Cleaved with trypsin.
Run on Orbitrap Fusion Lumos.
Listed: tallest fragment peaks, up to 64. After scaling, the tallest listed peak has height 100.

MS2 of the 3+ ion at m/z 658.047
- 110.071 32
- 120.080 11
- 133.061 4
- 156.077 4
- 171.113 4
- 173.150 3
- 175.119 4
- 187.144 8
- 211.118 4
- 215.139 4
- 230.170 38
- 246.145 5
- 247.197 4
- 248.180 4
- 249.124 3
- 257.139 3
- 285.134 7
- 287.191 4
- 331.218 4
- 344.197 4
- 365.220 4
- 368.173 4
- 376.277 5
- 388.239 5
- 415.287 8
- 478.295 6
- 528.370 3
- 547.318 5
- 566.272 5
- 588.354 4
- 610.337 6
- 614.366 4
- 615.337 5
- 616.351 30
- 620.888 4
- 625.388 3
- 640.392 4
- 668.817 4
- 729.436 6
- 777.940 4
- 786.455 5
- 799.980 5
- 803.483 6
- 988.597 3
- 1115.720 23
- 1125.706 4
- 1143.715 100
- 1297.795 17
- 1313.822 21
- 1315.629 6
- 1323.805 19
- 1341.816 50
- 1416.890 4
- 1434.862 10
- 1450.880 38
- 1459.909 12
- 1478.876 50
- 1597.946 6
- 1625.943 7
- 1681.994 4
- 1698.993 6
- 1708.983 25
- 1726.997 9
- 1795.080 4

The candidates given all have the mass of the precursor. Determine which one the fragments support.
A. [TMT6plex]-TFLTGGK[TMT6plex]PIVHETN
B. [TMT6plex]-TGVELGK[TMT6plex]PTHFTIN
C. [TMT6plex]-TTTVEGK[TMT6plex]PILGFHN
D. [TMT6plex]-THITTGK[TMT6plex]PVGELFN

Option B.

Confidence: confident, 99%
Annotated peaks:
  133.061 y1
  246.145 y2
  331.218 b1
  388.239 b2
  616.351 b4
  729.436 b5
  786.455 b6
  1143.715 b7
  620.888 b8 2+
  1341.816 b9
  1478.876 b10
  1625.943 b11
  1726.997 b12
  1125.706 b7-H2O
  1323.805 b9-H2O
  1708.983 b12-H2O
  588.354 a4
  1115.720 a7
  1313.822 a9
  1450.880 a10
  1597.946 a11
  1698.993 a12
  171.113 int LG
  187.144 int TI-CO
  215.139 int TI
  249.124 int FT
  257.139 int HF-CO
  285.134 int HF
  415.287 int GK[TMT6plex]
  528.370 int LGK[TMT6plex]
  110.071 Imm-H
  120.080 Imm-F
  230.170 tag ion